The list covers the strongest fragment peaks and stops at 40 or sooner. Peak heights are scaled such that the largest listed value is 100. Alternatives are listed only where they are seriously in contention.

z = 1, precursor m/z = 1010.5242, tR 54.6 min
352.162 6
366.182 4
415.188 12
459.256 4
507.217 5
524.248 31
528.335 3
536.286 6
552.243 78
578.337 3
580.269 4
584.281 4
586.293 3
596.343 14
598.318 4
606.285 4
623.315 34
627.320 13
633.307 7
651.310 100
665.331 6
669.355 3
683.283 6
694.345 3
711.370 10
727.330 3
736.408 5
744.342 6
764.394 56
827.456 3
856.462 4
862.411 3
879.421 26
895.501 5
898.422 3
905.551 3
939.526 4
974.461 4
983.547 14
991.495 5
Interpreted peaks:
596.343: y5
711.370: y6
895.501: y8
415.188: b4
552.243: b5
651.310: b6
764.394: b7
879.421: b8
578.337: y5-H2O
633.307: b6-H2O
524.248: a5
623.315: a6
736.408: a7
352.162: int(DHV)
366.182: int(LDH)
Call: DALDHVIDI - 0.99
Calculated monoisotopic mass: 1009.5080 Da
Intensity explained: 77%
Cleavages seen: 7 of 8
Precursor neutral mass: 1009.517 Da
Residues the ladder does not order: A2-L3

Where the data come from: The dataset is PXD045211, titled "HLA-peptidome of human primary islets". Sample origin: Homo sapiens. Sample conditions: material: pancreatic islets; clinical group: non-diabetic donor; treatment: none (untreated); extract: HLA class I-bound peptides (W6/32 immunoprecipitation). No protease digestion was performed before the peptides were measured. Recorded on timsTOF SCP.